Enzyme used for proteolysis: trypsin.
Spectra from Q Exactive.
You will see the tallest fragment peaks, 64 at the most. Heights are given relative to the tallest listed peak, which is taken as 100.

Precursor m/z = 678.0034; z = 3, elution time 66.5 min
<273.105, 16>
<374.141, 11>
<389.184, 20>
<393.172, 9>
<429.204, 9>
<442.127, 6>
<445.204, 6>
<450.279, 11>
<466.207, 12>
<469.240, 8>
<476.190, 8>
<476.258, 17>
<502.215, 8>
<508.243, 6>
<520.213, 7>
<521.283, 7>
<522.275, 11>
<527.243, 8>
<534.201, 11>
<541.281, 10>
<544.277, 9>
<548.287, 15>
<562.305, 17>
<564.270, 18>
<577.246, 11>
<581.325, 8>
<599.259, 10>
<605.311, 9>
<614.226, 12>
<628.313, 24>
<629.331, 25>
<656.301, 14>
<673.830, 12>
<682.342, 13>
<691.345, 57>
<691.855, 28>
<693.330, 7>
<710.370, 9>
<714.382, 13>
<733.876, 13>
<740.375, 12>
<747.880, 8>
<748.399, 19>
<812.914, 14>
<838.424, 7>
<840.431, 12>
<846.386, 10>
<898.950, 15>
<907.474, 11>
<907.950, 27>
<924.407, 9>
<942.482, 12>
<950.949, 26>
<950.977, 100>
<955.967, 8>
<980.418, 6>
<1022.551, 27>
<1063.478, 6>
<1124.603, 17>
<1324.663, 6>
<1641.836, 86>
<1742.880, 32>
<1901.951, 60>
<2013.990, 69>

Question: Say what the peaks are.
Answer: y3 at 450.279 | y4 at 581.325 | y5 at 710.370 | y6 at 838.424 | y7++ at 476.258 | y8 at 1022.551 | y9++ at 562.305 | y11 at 1324.663 | y12++ at 691.345 | y13++ at 747.880 | y14 at 1641.836 | y15 at 1742.880 | y16++ at 907.474 | y16+++ at 605.311 | y17++ at 950.977 | y5-NH3 at 693.330 | y12-H2O++ at 682.342 | y14-NH3++ at 812.914 | y16-NH3++ at 898.950 | y17-NH3++ at 942.482 | b5-H2O at 520.213 | b11-H2O at 1063.478

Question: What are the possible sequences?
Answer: MSATFIGNSTAIQEMFKR
Match confidence: confident